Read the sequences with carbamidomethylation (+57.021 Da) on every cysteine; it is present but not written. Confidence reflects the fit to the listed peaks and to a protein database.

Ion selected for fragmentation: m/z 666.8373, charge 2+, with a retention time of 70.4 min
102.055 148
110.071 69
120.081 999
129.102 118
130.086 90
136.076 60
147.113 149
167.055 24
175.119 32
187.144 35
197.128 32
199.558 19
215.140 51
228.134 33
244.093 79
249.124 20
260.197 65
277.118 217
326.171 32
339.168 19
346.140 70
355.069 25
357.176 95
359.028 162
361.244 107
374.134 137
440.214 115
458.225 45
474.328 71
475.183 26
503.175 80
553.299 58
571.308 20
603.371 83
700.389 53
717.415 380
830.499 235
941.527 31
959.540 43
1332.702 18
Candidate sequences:
1. [-17.0265]-QDFEINELTIK, 99%
Explained intensity: 85%
Bonds covered: 8 of 10
Residues the ladder does not order: Q1-F3
Ions assigned:
102.055 148 E immonium
110.071 69 ?
120.081 999 F immonium
129.102 118 y1-H2O
130.086 90 y1-NH3
136.076 60 ?
147.113 149 y1
167.055 24 ?
175.119 32 ?
187.144 35 LT-CO internal
197.128 32 LT-H2O internal
199.558 19 ?
215.140 51 LT internal
228.134 33 IN internal
244.093 79 NE internal
249.124 20 FE-CO internal
260.197 65 y2
277.118 217 FE internal
326.171 32 ?
339.168 19 EIN-H2O internal
346.140 70 a3
355.069 25 ?
357.176 95 EIN internal
359.028 162 ?
361.244 107 y3
374.134 137 b3
440.214 115 ?
458.225 45 NELT internal
474.328 71 y4
475.183 26 a4
503.175 80 b4
553.299 58 ?
571.308 20 ?
603.371 83 y5
700.389 53 y6-NH3
717.415 380 y6
830.499 235 y7
941.527 31 y8-H2O
959.540 43 y8
1332.702 18 ?

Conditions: Sampled organism(s): Schistosoma mansoni. The proteins were cleaved with trypsin.